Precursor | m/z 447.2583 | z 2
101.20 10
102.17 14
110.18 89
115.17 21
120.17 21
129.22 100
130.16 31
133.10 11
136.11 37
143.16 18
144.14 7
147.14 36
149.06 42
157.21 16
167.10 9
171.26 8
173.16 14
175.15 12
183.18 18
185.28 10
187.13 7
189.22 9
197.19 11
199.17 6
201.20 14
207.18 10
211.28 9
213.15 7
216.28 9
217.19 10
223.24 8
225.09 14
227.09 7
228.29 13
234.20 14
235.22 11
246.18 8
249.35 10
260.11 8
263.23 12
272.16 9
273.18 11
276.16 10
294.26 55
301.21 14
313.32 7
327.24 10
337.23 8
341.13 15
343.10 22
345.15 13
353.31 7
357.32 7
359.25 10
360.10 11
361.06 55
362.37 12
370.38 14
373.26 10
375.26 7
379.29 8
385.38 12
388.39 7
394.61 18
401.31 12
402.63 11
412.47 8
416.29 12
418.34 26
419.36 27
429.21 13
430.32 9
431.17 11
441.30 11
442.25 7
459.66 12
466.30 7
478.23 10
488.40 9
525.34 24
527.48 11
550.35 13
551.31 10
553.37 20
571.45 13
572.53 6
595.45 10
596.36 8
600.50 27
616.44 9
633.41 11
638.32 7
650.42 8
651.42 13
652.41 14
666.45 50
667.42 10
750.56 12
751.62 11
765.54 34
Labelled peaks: 101.20 is a1, 120.17 is F immonium, 129.22 is y1-H2O, 147.14 is y1, 211.28 is b2-NH3, 228.29 is b2, 294.26 is y2, 313.32 is a3, 466.30 is y4, 553.37 is y5, 600.50 is b6, 666.45 is y6, 667.42 is y6 isotope, 765.54 is y7
Rank 1: KVLSGDFK [firm, 99%]
Share of listed intensity explained: 25% | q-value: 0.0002 | Protein: Ribonuclease R (rnr, Q9RXG0) | Position in protein: 577-584 | Taxon: Deinococcus radiodurans

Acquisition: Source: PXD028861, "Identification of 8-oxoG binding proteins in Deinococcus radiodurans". Sample organism: Deinococcus radiodurans R1 = ATCC 13939 = DSM 20539. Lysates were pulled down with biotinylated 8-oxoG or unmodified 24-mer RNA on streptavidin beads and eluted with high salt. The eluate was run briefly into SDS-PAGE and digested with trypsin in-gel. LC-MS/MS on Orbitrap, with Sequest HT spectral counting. Sample conditions: strain: R1 (ATCC 13939); material: whole-cell lysate; genotype: wild type; treatment: 8-oxoG-modified RNA bait; medium: TGY; time: harvested at OD600 0.8; extract: RNA affinity pull-down eluate. Protease: trypsin. The fragments were produced by HCD. Fragment tolerance: 0.5 m/z.